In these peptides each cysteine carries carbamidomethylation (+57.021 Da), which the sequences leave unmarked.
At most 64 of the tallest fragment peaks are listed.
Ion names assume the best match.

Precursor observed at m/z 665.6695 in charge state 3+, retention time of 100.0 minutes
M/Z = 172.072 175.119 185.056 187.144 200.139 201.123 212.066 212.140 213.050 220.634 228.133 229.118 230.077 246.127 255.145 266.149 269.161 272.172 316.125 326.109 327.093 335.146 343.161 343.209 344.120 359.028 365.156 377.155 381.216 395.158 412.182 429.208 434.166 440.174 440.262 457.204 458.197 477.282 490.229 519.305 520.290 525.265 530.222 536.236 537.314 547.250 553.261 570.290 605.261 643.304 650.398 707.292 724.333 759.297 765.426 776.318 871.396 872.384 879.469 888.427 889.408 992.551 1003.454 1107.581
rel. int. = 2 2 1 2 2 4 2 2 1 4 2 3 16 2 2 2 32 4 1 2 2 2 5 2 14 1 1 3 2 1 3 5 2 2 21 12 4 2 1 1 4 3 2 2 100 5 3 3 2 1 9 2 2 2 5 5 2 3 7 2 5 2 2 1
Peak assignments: y1 (175.12), y2 (272.17), y3 (343.21), y4 (440.26), y4^2 (220.63), y5 (537.31), y5^2 (269.16), y6 (650.40), y7 (765.43), y8 (879.47), y9 (992.55), y10 (1107.58), b2 (230.08), b3 (344.12), b4 (457.20), b5 (570.29), b8 (888.43), b9 (1003.45), y2-NH3 (255.15), y5-NH3 (520.29), b2-H2O (212.07), b2-NH3 (213.05), b3-H2O (326.11), b3-NH3 (327.09), b4-NH3 (440.17), b5-NH3 (553.26), b8-NH3 (871.40), a3 (316.13), a4 (429.21), GN internal (172.07), NL-CO internal (200.14), DL-CO internal (201.12), NL internal (228.13), DL internal (229.12), PPA internal (266.15), DLN internal (343.16), GNFD internal (434.17), NFDL internal (490.23)
Peptide: DNNLLGNFDLNDIPPAPR, secure
Molecular formula: C87H135N25O29
Explained intensity: 83%
Backbone bonds with an ion: 14 of 17
Protein's organism: Giardia intestinalis
Observed mass: 1993.987 Da

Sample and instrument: Source species: Giardia lamblia ATCC 50803. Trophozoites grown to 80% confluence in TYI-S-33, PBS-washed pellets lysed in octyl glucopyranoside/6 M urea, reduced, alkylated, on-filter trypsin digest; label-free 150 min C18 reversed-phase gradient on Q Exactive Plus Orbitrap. Conditions of this sample: material: trophozoite cells; medium: TYI-S-33; strain: WB-C6; genotype: parental, metronidazole sensitive. Enzymatic digestion was performed using trypsin. Instrument used: Q Exactive Plus. Fragmentation used: HCD.